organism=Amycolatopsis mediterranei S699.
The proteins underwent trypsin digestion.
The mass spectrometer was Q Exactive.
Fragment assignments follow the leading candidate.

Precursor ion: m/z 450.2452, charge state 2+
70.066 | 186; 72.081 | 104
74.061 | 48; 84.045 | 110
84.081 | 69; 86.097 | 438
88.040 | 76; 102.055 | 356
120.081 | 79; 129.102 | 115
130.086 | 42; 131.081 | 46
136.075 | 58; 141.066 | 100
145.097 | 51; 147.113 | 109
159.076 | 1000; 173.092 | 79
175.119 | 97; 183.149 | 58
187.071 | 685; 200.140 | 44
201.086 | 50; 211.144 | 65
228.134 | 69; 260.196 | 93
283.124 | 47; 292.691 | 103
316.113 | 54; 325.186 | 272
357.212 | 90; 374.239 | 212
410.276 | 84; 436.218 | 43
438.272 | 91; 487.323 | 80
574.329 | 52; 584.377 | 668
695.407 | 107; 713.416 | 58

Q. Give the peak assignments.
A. 147.113: y(1), 260.196: y(2), 374.239: y(3), 487.323: y(4), 584.377: y(5), 292.691: y(5)²⁺, 713.416: y(6), 357.212: y(6)²⁺, 187.071: b(2), 316.113: b(3), 129.102: y(1)-H2O, 130.086: y(1)-NH3, 695.407: y(6)-H2O, 88.040: a(1), 159.076: a(2), 173.092: int. AE-CO, 183.149: int. PL-CO, 200.140: int. LN-CO, 201.086: int. AE, 211.144: int. PL, 228.134: int. LN, 325.186: int. PLN, 438.272: int. PLNL, 70.066: immonium P, 84.045: immonium E-H2O, 84.081: immonium K-NH3, 86.097: immonium L/I, 102.055: immonium E

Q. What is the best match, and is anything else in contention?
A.
1. DAEPLNLK (0.99)

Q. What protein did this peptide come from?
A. Inosine 5-monophosphate dehydrogenase (RAM_03950, A0A9R0NRF6), residues 179 to 186.

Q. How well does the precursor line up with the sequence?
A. Calculated m/z: 450.2453; error: -0.2 ppm.